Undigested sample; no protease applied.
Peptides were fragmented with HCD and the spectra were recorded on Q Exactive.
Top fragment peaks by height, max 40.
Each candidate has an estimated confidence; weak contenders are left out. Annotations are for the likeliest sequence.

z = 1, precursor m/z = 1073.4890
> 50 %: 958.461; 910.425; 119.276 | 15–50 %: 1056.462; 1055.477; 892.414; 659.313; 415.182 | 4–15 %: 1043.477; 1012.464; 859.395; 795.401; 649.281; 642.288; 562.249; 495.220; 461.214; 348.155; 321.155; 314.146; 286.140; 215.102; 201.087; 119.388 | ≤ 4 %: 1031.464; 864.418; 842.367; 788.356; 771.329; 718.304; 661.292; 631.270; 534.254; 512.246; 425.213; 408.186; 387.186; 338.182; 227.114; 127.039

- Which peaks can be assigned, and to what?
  {"y_2+": 338.182, "y_3+": 425.213, "y_4+": 512.246, "y_5+": 659.313, "y_6+": 788.356, "y_7+": 859.395, "y_8+": 958.461, "b_2+": 215.102, "b_3+": 286.140, "b_4+": 415.182, "b_5+": 562.249, "b_6+": 649.281, "b_8+": 892.414, "y_4-NH3+": 495.220, "y_5-NH3+": 642.288, "y_6-NH3+": 771.329, "y_7-NH3+": 842.367, "b_6-H2O+": 631.270, "b_7-H2O+": 718.304, "a_4+": 387.186, "a_5+": 534.254, "a_8+": 864.418, "parent-H2O+": 1055.477, "parent-NH3+": 1056.462, "int. AE": 201.087, "int. AEF": 348.155}

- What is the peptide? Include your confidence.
  * DVAEFSSRY, probability 0.99

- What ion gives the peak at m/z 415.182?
  The peak at m/z 415.182 belongs to b_4+, i.e. the first 4 residues (DVAE), charge 1+.

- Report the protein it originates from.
  ATP-dependent RNA helicase DDX51 (DDX51, Q8N8A6), residues 531 to 539.